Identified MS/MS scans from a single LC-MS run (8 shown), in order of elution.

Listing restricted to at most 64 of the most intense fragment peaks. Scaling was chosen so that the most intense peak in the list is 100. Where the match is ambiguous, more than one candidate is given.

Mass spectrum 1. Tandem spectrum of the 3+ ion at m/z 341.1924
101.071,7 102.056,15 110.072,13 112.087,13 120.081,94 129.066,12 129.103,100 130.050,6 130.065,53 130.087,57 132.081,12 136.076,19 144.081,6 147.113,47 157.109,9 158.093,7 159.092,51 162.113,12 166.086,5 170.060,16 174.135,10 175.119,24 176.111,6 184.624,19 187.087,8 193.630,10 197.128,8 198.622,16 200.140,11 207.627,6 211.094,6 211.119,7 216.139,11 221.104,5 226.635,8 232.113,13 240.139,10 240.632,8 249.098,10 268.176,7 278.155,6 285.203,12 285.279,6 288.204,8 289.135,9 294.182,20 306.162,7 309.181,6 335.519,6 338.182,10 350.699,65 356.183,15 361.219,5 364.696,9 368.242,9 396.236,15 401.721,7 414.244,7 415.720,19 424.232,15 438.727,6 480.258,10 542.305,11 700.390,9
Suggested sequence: RKEQWFK
Posterior probability: 90%
Not ruled out: n/a
Molecular formula: C48H72N14O11
Mass error: +4.8 ppm
Organism: Salmo salar
Stretches of unproven order: R1-K2
Peak labels:
101.071,7[immonium Q] 102.056,15[immonium E] 110.072,13[?] 112.087,13[immonium R-17] 120.081,94[immonium F] 129.066,12[?] 129.103,100[y1-18] 130.050,6[?] 130.065,53[?] 130.087,57[y1-17] 132.081,12[?] 136.076,19[?] 144.081,6[?] 147.113,47[y1] 157.109,9[?] 158.093,7[?] 159.092,51[immonium W] 162.113,12[?] 166.086,5[?] 170.060,16[?] 174.135,10[?] 175.119,24[?] 176.111,6[?] 184.624,19[?] 187.087,8[?] 193.630,10[?] 197.128,8[?] 198.622,16[b3-18(2+)] 200.140,11[?] 207.627,6[b3(2+)] 211.094,6[?] 211.119,7[?] 216.139,11[?] 221.104,5[?] 226.635,8[?] 232.113,13[?] 240.139,10[?] 240.632,8[y3(2+)] 249.098,10[?] 268.176,7[b2-17] 278.155,6[?] 285.203,12[b2] 285.279,6[?] 288.204,8[?] 289.135,9[?] 294.182,20[y2] 306.162,7[?] 309.181,6[?] 335.519,6[precursor-17(3+)] 338.182,10[?] 350.699,65[?] 356.183,15[b5-17(2+)] 361.219,5[?] 364.696,9[b5(2+)] 368.242,9[?] 396.236,15[b3-18] 401.721,7[?] 414.244,7[b3] 415.720,19[?] 424.232,15[y6-18(2+)] 438.727,6[?] 480.258,10[y3] 542.305,11[b4] 700.390,9[?]

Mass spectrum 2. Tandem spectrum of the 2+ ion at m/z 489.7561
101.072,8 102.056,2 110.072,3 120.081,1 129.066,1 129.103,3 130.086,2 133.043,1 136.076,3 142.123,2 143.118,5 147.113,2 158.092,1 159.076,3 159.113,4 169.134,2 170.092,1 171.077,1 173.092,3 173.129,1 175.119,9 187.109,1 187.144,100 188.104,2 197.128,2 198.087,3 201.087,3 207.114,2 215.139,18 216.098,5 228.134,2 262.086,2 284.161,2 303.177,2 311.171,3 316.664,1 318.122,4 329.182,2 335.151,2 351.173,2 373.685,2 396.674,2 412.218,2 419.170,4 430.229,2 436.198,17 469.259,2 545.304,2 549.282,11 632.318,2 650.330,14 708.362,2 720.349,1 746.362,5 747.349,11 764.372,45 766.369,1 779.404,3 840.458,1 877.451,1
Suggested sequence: TLNTITC(cam)R
Posterior probability: 99%
Not ruled out: n/a
Molecular formula: C39H71N13O14S
Mass error: +1.3 ppm
Stretches of unproven order: none
Peak labels:
101.072,8[?] 102.056,2[?] 110.072,3[?] 120.081,1[?] 129.066,1[?] 129.103,3[?] 130.086,2[?] 133.043,1[immonium C(cam)] 136.076,3[?] 142.123,2[?] 143.118,5[?] 147.113,2[?] 158.092,1[y1-17] 159.076,3[?] 159.113,4[?] 169.134,2[?] 170.092,1[?] 171.077,1[?] 173.092,3[?] 173.129,1[?] 175.119,9[y1] 187.109,1[?] 187.144,100[a2] 188.104,2[internal NT-28] 197.128,2[b2-18] 198.087,3[internal NT-18] 201.087,3[?] 207.114,2[?] 215.139,18[b2] 216.098,5[internal NT] 228.134,2[internal LN] 262.086,2[internal TC(cam)] 284.161,2[?] 303.177,2[?] 311.171,3[b3-18] 316.664,1[y5-18(2+)] 318.122,4[y2-17] 329.182,2[b3] 335.151,2[y2] 351.173,2[?] 373.685,2[y6-18(2+)] 396.674,2[?] 412.218,2[b4-18] 419.170,4[y3-17] 430.229,2[b4] 436.198,17[y3] 469.259,2[?] 545.304,2[?] 549.282,11[y4] 632.318,2[y5-18] 650.330,14[y5] 708.362,2[?] 720.349,1[?] 746.362,5[y6-18] 747.349,11[y6-17] 764.372,45[y6] 766.369,1[?] 779.404,3[?] 840.458,1[?] 877.451,1[y7]

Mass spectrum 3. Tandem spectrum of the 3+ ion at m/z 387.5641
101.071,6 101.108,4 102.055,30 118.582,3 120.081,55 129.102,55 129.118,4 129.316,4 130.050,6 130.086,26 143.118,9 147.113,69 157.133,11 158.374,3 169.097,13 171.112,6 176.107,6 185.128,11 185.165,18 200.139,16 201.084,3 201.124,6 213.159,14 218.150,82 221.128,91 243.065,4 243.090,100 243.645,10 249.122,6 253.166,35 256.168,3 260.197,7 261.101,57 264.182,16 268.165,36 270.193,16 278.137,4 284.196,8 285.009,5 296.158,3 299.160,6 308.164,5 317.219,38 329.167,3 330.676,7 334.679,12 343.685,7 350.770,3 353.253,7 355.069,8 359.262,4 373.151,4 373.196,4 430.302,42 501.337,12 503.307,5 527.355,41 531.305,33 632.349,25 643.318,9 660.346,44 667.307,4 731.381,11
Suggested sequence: LRFNEALVAK
Posterior probability: 99%
Not ruled out: n/a
Molecular formula: C53H89N15O14
Mass error: -0.7 ppm
Stretches of unproven order: L1-R2, F3-N4
Peak labels:
101.071,6[?] 101.108,4[immonium K] 102.055,30[immonium E] 118.582,3[?] 120.081,55[immonium F] 129.102,55[y1-18] 129.118,4[?] 129.316,4[?] 130.050,6[?] 130.086,26[y1-17] 143.118,9[internal VA-28] 147.113,69[y1] 157.133,11[internal AL-28] 158.374,3[?] 169.097,13[?] 171.112,6[internal VA] 176.107,6[?] 185.128,11[internal AL] 185.165,18[internal LV-28] 200.139,16[y2-18] 201.084,3[?] 201.124,6[y2-17] 213.159,14[internal LV] 218.150,82[y2] 221.128,91[?] 243.065,4[?] 243.090,100[?] 243.645,10[?] 249.122,6[?] 253.166,35[b2-17] 256.168,3[?] 260.197,7[?] 261.101,57[?] 264.182,16[?] 268.165,36[?] 270.193,16[b2] 278.137,4[?] 284.196,8[internal ALV] 285.009,5[?] 296.158,3[?] 299.160,6[?] 308.164,5[?] 317.219,38[y3] 329.167,3[?] 330.676,7[b5(2+)] 334.679,12[?] 343.685,7[?] 350.770,3[?] 353.253,7[?] 355.069,8[?] 359.262,4[?] 373.151,4[?] 373.196,4[?] 430.302,42[y4] 501.337,12[y5] 503.307,5[a4] 527.355,41[?] 531.305,33[b4] 632.349,25[a5] 643.318,9[b5-17] 660.346,44[b5] 667.307,4[?] 731.381,11[b6]

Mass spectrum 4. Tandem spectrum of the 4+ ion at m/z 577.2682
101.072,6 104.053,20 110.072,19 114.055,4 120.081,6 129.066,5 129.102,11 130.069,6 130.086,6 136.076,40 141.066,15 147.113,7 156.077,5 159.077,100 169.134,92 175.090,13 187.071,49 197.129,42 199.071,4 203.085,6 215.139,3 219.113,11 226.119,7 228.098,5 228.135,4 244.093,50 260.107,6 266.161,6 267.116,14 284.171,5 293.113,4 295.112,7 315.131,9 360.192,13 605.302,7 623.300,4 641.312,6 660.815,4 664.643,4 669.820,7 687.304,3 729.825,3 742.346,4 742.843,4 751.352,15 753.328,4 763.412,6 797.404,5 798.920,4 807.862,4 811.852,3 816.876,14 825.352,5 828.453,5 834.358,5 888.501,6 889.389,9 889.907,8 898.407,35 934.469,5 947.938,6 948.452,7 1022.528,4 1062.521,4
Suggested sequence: DAGAPVYMYEFQHRPEMHK
Posterior probability: 99%
Not ruled out: n/a
Molecular formula: C103H148N28O29S2
Mass error: +1.2 ppm
Stretches of unproven order: D1-A2, P15-M17
Peak labels:
101.072,6[immonium Q] 104.053,20[immonium M] 110.072,19[immonium H] 114.055,4[?] 120.081,6[immonium F] 129.066,5[internal AG] 129.102,11[y1-18] 130.069,6[?] 130.086,6[y1-17] 136.076,40[immonium Y] 141.066,15[?] 147.113,7[y1] 156.077,5[?] 159.077,100[a2] 169.134,92[internal PV-28] 175.090,13[?] 187.071,49[b2] 197.129,42[internal PV] 199.071,4[?] 203.085,6[?] 215.139,3[?] 219.113,11[?] 226.119,7[internal GAP] 228.098,5[?] 228.135,4[?] 244.093,50[b3] 260.107,6[?] 266.161,6[y2-18] 267.116,14[internal YM-28] 284.171,5[y2] 293.113,4[internal YE] 295.112,7[internal YM] 315.131,9[b4] 360.192,13[internal PVY] 605.302,7[y9(2+)] 623.300,4[y5-18] 641.312,6[y5] 660.815,4[y10-18(2+)] 664.643,4[y15(3+)] 669.820,7[y10(2+)] 687.304,3[?] 729.825,3[?] 742.346,4[y11-18(2+)] 742.843,4[y11-17(2+)] 751.352,15[y11(2+)] 753.328,4[?] 763.412,6[?] 797.404,5[y6] 798.920,4[?] 807.862,4[y12-18(2+)] 811.852,3[?] 816.876,14[y12(2+)] 825.352,5[?] 828.453,5[?] 834.358,5[?] 888.501,6[?] 889.389,9[y13-18(2+)] 889.907,8[?] 898.407,35[y13(2+)] 934.469,5[y7] 947.938,6[y14(2+)] 948.452,7[?] 1022.528,4[?] 1062.521,4[y8]

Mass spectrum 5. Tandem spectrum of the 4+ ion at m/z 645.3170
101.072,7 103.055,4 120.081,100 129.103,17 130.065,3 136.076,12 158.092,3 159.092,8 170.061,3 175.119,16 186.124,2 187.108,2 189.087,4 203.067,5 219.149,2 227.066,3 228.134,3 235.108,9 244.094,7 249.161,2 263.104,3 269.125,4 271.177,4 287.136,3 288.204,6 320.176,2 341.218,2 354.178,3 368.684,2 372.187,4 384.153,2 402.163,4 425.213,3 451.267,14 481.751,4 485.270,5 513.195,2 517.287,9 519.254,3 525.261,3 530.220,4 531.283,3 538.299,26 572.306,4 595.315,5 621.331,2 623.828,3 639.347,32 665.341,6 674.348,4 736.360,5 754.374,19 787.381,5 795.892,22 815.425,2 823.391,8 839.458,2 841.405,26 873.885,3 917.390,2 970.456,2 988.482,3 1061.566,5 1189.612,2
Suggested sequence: KGADLSKDFVQGTQDFSDTSYIR
Posterior probability: 99%
Not ruled out: n/a
Molecular formula: C112H172N30O40
Mass error: +1.6 ppm
Organism: Salmo salar
Stretches of unproven order: K1-G2, A3-D4, K7-D8, Q14-D15
Peak labels:
101.072,7[immonium Q] 103.055,4[?] 120.081,100[b3-18(2+)] 129.103,17[?] 130.065,3[?] 136.076,12[immonium Y] 158.092,3[y1-17] 159.092,8[?] 170.061,3[?] 175.119,16[y1] 186.124,2[b2] 187.108,2[?] 189.087,4[internal TS] 203.067,5[internal SD] 219.149,2[?] 227.066,3[?] 228.134,3[internal VQ] 235.108,9[internal FS] 244.094,7[internal QD] 249.161,2[?] 263.104,3[internal DF] 269.125,4[internal QGT-18] 271.177,4[y2-17] 287.136,3[internal QGT] 288.204,6[y2] 320.176,2[y5(2+)] 341.218,2[?] 354.178,3[b4-18] 368.684,2[y6-18(2+)] 372.187,4[b4] 384.153,2[?] 402.163,4[internal GTQD] 425.213,3[?] 451.267,14[y3] 481.751,4[b9(2+)] 485.270,5[b5] 513.195,2[?] 517.287,9[?] 519.254,3[?] 525.261,3[?] 530.220,4[?] 531.283,3[b10(2+)] 538.299,26[y4] 572.306,4[b6] 595.315,5[b11(2+)] 621.331,2[y5-18] 623.828,3[b12(2+)] 639.347,32[y5] 665.341,6[b13-18(2+)] 674.348,4[b13(2+)] 736.360,5[y19(3+)] 754.374,19[y6] 787.381,5[b15-17(2+)] 795.892,22[b15(2+)] 815.425,2[b8] 823.391,8[y7-18] 839.458,2[?] 841.405,26[y7] 873.885,3[?] 917.390,2[?] 970.456,2[b18(2+)] 988.482,3[y8] 1061.566,5[b10] 1189.612,2[b11]

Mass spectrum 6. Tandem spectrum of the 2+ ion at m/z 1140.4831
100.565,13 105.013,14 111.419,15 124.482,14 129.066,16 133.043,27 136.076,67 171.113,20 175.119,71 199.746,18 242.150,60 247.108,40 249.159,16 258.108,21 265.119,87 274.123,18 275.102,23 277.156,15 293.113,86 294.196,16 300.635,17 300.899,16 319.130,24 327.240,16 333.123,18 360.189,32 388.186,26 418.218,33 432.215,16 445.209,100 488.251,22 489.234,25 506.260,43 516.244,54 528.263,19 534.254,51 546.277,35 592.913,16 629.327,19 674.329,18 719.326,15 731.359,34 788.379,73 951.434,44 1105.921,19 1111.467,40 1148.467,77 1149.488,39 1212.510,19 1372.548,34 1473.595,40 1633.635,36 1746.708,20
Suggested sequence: EYLGAIC(cam)TC(cam)TC(cam)YGGQQGWR
Posterior probability: 99%
Not ruled out: n/a
Molecular formula: C96H142N28O31S3
Mass error: -1.8 ppm
Stretches of unproven order: E1-Y2, L3-A5, G17-W18
Peak labels:
100.565,13[?] 105.013,14[?] 111.419,15[?] 124.482,14[?] 129.066,16[internal GA] 133.043,27[immonium C(cam)] 136.076,67[immonium Y] 171.113,20[internal LG] 175.119,71[y1] 199.746,18[?] 242.150,60[internal LGA] 247.108,40[?] 249.159,16[internal YL-28] 258.108,21[?] 265.119,87[a2] 274.123,18[internal IC(cam)] 275.102,23[b2-18] 277.156,15[internal YL] 293.113,86[b2] 294.196,16[?] 300.635,17[?] 300.899,16[?] 319.130,24[?] 327.240,16[?] 333.123,18[?] 360.189,32[?] 388.186,26[b3-18] 418.218,33[y3] 432.215,16[?] 445.209,100[b4-18] 488.251,22[?] 489.234,25[?] 506.260,43[a5] 516.244,54[b5-18] 528.263,19[y4-18] 534.254,51[b5] 546.277,35[y4] 592.913,16[?] 629.327,19[b6-18] 674.329,18[y5] 719.326,15[?] 731.359,34[y6] 788.379,73[y7] 951.434,44[y8] 1105.921,19[?] 1111.467,40[y9] 1148.467,77[?] 1149.488,39[?] 1212.510,19[y10] 1372.548,34[y11] 1473.595,40[y12] 1633.635,36[y13] 1746.708,20[y14]

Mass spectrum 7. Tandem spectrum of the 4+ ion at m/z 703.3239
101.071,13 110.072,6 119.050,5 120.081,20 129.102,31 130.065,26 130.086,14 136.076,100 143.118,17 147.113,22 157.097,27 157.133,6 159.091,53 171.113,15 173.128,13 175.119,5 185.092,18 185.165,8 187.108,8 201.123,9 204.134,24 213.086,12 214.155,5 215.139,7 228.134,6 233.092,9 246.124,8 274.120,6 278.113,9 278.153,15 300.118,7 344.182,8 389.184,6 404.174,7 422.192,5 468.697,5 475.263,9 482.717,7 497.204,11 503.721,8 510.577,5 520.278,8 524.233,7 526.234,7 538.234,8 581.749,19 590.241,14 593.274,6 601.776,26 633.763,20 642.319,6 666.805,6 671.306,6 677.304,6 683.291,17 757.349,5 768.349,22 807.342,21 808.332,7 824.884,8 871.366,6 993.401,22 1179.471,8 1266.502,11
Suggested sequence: SPDDNRWYQIGIVSWGEGC(cam)DRDGK
Posterior probability: 90%
Not ruled out: n/a
Molecular formula: C120H176N36O41S
Mass error: +5.4 ppm
Stretches of unproven order: S1-P2, D4-W7, Y8-Q9, G18-D20, R21-D22
Peak labels:
101.071,13[immonium Q] 110.072,6[?] 119.050,5[?] 120.081,20[?] 129.102,31[y1-18] 130.065,26[?] 130.086,14[y1-17] 136.076,100[immonium Y] 143.118,17[internal IG-28] 147.113,22[y1] 157.097,27[a2] 157.133,6[?] 159.091,53[y4(3+)] 171.113,15[internal IG] 173.128,13[?] 175.119,5[?] 185.092,18[b2] 185.165,8[?] 187.108,8[y2-17] 201.123,9[?] 204.134,24[y2] 213.086,12[internal PD] 214.155,5[?] 215.139,7[?] 228.134,6[?] 233.092,9[?] 246.124,8[internal SW-28] 274.120,6[internal SW] 278.113,9[?] 278.153,15[?] 300.118,7[b3] 344.182,8[?] 389.184,6[?] 404.174,7[y7(2+)] 422.192,5[?] 468.697,5[y8(2+)] 475.263,9[y4] 482.717,7[?] 497.204,11[y9(2+)] 503.721,8[?] 510.577,5[?] 520.278,8[?] 524.233,7[?] 526.234,7[?] 538.234,8[?] 581.749,19[b9(2+)] 590.241,14[y10(2+)] 593.274,6[?] 601.776,26[?] 633.763,20[y11(2+)] 642.319,6[?] 666.805,6[b11(2+)] 671.306,6[?] 677.304,6[?] 683.291,17[y12(2+)] 757.349,5[?] 768.349,22[y14(2+)] 807.342,21[y7] 808.332,7[?] 824.884,8[y15(2+)] 871.366,6[b7] 993.401,22[y9] 1179.471,8[y10] 1266.502,11[y11]

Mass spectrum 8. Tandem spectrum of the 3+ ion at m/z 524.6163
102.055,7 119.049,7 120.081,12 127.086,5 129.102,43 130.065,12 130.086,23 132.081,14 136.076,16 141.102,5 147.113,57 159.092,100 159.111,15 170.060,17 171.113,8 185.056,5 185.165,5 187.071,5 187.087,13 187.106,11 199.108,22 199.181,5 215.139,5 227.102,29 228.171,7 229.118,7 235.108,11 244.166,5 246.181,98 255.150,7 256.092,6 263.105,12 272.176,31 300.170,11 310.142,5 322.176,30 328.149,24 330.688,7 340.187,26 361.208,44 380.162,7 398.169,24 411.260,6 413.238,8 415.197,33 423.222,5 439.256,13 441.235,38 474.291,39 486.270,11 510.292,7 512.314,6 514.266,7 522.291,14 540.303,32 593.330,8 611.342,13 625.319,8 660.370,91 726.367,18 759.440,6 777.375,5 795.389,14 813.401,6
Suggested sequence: TPELVADSVWIDVK
Posterior probability: 99%
Not ruled out: n/a
Molecular formula: C72H114N16O23
Mass error: +1.8 ppm
Organism: Salmo salar
Stretches of unproven order: T1-P2
Peak labels:
102.055,7[immonium E] 119.049,7[?] 120.081,12[?] 127.086,5[?] 129.102,43[y1-18] 130.065,12[?] 130.086,23[y1-17] 132.081,14[?] 136.076,16[?] 141.102,5[?] 147.113,57[y1] 159.092,100[immonium W] 159.111,15[internal SV-28] 170.060,17[?] 171.113,8[a2] 185.056,5[?] 185.165,5[?] 187.071,5[internal AD] 187.087,13[?] 187.106,11[internal SV] 199.108,22[b2] 199.181,5[?] 215.139,5[?] 227.102,29[internal PE] 228.171,7[y2-18] 229.118,7[internal ID] 235.108,11[?] 244.166,5[?] 246.181,98[y2] 255.150,7[?] 256.092,6[?] 263.105,12[?] 272.176,31[internal WI-28] 300.170,11[internal WI] 310.142,5[b3-18] 322.176,30[y5-17(2+)] 328.149,24[b3] 330.688,7[y5(2+)] 340.187,26[internal PEL] 361.208,44[y3] 380.162,7[?] 398.169,24[?] 411.260,6[?] 413.238,8[a4] 415.197,33[internal WID] 423.222,5[b4-18] 439.256,13[internal PELV] 441.235,38[b4] 474.291,39[y4] 486.270,11[internal SVWI] 510.292,7[internal PELVA] 512.314,6[?] 514.266,7[internal VWID] 522.291,14[b5-18] 540.303,32[b5] 593.330,8[b6-18] 611.342,13[b6] 625.319,8[internal PELVAD] 660.370,91[y5] 726.367,18[b7] 759.440,6[y6] 777.375,5[?] 795.389,14[b8-18] 813.401,6[b8]

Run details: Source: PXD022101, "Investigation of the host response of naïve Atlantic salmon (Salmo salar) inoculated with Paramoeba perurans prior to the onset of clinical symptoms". Origin (species): Salmo salar. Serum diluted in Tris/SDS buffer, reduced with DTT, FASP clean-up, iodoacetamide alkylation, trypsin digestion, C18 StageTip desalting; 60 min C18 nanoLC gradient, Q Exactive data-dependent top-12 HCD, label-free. Sample details: material: blood serum. Enzyme used for proteolysis: trypsin. Fragmentation was carried out by HCD, with Q Exactive as the instrument.